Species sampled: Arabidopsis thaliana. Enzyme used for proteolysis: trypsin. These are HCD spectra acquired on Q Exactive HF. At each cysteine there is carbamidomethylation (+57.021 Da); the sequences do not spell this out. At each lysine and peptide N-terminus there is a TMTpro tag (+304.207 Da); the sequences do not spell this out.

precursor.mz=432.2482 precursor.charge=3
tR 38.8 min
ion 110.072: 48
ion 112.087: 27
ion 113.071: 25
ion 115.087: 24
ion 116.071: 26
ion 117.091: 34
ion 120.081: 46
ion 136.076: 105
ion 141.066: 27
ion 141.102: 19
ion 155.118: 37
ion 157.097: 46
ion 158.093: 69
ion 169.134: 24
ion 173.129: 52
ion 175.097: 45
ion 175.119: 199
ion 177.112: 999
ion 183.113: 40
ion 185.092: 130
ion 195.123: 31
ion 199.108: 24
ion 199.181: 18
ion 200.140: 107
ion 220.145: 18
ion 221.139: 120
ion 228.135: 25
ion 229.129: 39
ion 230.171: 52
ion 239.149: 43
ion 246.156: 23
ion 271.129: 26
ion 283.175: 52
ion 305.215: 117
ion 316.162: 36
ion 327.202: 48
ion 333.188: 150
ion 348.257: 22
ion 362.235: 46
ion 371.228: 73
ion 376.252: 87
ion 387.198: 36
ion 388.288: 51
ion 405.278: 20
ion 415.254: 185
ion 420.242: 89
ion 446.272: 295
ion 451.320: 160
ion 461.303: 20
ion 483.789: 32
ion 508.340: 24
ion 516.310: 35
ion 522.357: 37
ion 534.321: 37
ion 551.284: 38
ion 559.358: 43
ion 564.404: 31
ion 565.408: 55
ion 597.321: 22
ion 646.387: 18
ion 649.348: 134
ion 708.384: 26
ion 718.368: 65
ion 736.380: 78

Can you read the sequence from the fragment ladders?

Precursor at m/z 432.2482 and 3+, hence neutral mass 1293.723 Da.

From the C-terminus, the y series, with water plus one proton (19.018) as its origin:
y1 175.119: +156.101 = R
y2 246.156: +71.037 = A
y3 333.188: +87.032 = S
y4 446.272: +113.084 = L/I
y5 559.358: +113.086 = L/I
y6 646.387: +87.029 = S
MH+ minus the last y ion: 648.34 = an unassigned stretch

b ions: N-terminus first, starting mass one proton (1.007):
b1 376.252: +375.245 = A with the terminal +304.21
b3 534.321: +158.069 = a mass that would fit A + S, or G + T
b4 649.348: +115.027 = D
b5 736.380: +87.032 = S

Sequence with mass gaps: A[158.069 Da]DSLLSAR. I and L are not distinguished.

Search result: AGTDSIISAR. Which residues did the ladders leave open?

GT weighs 158.069, for the gap of 158.069.
Its calculated mass is 1293.721 Da, and the precursor gives 1293.723.

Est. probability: 99%
Annotated peaks: 175.12 (y1), 246.16 (y2), 333.19 (y3), 446.27 (y4), 559.36 (y5), 646.39 (y6), 376.25 (b1), 534.32 (b3), 649.35 (b4), 736.38 (b5), 158.09 (y1-NH3), 229.13 (y2-NH3), 316.16 (y3-NH3), 516.31 (b3-H2O), 718.37 (b5-H2O), 348.26 (a1), 405.28 (a2), 708.38 (a5), 112.09 (Imm-R-NH3), 305.22 (tag ion)